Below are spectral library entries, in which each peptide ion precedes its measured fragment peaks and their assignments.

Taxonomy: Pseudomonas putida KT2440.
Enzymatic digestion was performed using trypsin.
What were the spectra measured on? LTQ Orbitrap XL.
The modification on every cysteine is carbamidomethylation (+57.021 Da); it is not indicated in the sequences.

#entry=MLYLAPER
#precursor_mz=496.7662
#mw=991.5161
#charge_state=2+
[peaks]
70.066,16 <P immonium>
72.081,25
84.081,7
86.097,60 <L/I immonium>
104.053,29 <M immonium>
120.081,26
129.102,21
136.075,35 <Y immonium>
172.115,19
175.119,15 <y1>
207.112,41
217.136,100 <a2>
245.132,38 <b2>
249.158,16
401.212,12 <y3>
472.250,38 <y4>
516.292,20
537.273,7
585.334,40 <y5>
723.382,7
748.395,69 <y6>
760.362,7
861.471,6 <y7>
P(correct): 99%

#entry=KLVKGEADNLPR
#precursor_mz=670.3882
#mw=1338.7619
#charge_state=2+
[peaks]
110.072,27
129.103,100
175.119,88 <y1>
183.149,17
228.170,13 <int(VK)>
341.256,30 <b3>
370.172,69
387.201,12
469.351,5 <b4>
499.296,32 <y4>
500.261,10 <y9++>
549.799,31 <y10++>
570.314,10
606.344,5 <y11++>
638.315,13
661.387,5 <p-H2O++>
661.879,5 <p-NH3++>
871.424,76 <y8>
999.525,45 <y9>
1000.511,11
1098.585,19 <y10>
P(correct): 99%